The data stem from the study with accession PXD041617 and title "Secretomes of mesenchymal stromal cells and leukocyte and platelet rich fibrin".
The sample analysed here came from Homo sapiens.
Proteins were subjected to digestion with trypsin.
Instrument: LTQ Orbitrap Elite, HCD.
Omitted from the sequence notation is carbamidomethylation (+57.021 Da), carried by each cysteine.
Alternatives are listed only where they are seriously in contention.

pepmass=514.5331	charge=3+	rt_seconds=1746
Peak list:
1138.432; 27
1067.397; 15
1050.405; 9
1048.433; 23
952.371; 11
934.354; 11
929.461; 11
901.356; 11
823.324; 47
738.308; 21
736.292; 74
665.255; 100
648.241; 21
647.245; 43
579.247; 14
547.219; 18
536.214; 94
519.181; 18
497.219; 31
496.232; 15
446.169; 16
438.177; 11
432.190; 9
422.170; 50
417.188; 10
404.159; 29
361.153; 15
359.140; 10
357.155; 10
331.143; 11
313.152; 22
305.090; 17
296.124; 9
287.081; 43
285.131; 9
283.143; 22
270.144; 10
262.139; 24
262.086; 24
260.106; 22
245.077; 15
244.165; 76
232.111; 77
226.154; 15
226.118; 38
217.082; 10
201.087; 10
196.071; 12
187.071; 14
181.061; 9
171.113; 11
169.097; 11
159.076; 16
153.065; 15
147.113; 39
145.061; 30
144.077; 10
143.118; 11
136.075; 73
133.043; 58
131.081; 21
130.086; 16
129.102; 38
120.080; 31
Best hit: (carb)-TCVADESAENCDK - 0.90
Molecular formula: C57H92N18O28S2; Precursor mass error: +0.3 ppm; Explained intensity: 62%; Bond coverage: 12 of 12; Taxon: Homo sapiens; Neutral mass: 1540.577 Da; Residues whose order the peaks leave open: none
Explained peaks: y(1) at 147.113; y(2) at 262.139; y(3) at 422.170; y(4) at 536.214; y(5) at 665.255; y(6) at 736.292; y(7) at 823.324; y(8) at 952.371; y(9) at 1067.397; y(10) at 1138.432; b(1) at 145.061; b(2) at 305.090; b(3) at 404.159; y(1)-H2O at 129.102; y(1)-NH3 at 130.086; y(4)-NH3 at 519.181; y(5)-H2O at 647.245; y(8)-H2O at 934.354; b(2)-H2O at 287.081; int SA-CO at 131.081; int VA-CO at 143.118; int SA at 159.076; int VA at 171.113; int AD at 187.071; int AE at 201.087; int ES at 217.082; int CV-CO at 232.111; int DE at 245.077; int CV at 260.106; int CVA at 331.143; int CVAD at 446.169; imm(C(cam)) at 133.043